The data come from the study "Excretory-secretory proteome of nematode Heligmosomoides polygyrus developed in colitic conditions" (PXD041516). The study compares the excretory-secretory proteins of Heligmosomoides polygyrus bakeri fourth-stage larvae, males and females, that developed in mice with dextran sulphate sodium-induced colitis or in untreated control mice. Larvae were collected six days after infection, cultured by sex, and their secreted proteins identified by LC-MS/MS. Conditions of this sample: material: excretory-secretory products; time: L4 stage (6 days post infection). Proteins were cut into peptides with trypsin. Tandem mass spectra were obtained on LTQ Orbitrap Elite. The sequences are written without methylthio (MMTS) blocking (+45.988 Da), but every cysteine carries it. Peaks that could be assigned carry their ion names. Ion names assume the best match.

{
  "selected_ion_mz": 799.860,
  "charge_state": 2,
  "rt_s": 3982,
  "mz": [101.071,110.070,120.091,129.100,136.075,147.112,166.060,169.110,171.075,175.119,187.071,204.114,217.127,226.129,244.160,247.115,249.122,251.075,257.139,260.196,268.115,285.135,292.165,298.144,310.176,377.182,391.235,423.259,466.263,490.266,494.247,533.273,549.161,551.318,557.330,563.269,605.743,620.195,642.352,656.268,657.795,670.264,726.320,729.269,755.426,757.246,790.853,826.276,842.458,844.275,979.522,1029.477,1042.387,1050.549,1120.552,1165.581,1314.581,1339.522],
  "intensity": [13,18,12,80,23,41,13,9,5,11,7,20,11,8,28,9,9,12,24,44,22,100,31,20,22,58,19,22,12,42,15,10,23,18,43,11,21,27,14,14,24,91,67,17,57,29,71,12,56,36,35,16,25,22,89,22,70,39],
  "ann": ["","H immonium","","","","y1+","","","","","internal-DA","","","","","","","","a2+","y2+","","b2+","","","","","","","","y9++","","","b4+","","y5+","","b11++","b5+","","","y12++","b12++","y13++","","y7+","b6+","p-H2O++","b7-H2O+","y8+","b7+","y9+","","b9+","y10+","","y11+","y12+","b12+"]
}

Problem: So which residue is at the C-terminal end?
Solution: K, lysine.

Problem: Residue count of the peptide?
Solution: Residues: 14.

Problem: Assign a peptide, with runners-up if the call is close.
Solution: FHCDAHSPTPAEIK
ID confidence: confident

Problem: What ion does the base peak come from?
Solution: The signal at m/z 285.135 is annotated b2+: the first 2 residues (FH), charge 1+.

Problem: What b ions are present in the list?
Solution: b2, b4, b5, b6, b7, b9, b11 and b12.

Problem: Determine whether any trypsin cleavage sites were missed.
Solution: No.

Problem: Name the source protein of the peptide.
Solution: Basement membrane proteoglycan (HPBE_LOCUS6494, A0A183FI25), residues 365 to 378.